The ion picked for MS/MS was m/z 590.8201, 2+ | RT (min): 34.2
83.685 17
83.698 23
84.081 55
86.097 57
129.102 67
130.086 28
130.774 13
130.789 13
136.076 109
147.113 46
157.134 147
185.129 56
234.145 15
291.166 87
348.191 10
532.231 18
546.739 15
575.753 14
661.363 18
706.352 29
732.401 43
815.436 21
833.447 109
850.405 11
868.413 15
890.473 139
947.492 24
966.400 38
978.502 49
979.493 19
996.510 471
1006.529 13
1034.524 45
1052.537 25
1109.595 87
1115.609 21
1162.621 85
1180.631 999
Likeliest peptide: ALYTARVDGSK, high
PTMs: none; Precursor mass error: +0.7 ppm; Cleavages seen: 8 of 10; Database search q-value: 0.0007; Taxon: Homo sapiens; Precursor neutral mass: 1179.626 Da
Assignments: y1 = 147.113, y2 = 234.145, y3 = 291.166, y6 = 661.363, y7 = 732.401, y8 = 833.447, y9 = 996.510, y10 = 1109.595, b2 = 185.129, b3 = 348.191, b8 = 890.473, b9 = 947.492, b10 = 1034.524, y1-H2O = 129.102, y1-NH3 = 130.086, y8-H2O = 815.436, y9-H2O = 978.502, y9-NH3 = 979.493, a2 = 157.134, a10 = 1006.529, precursor = 1180.631, K-NH3 immonium = 84.081, L/I immonium = 86.097, Y immonium = 136.076

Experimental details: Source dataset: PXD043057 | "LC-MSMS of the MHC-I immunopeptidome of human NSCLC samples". The sample was obtained from Homo sapiens. Conditions of this sample: material: lung tumor tissue; clinical group: non-small cell lung carcinoma; extract: MHC class I immunoprecipitation (W6/32), eluted peptides. Data were acquired on peptides that had not been treated with a protease. Instrument | orbitrap.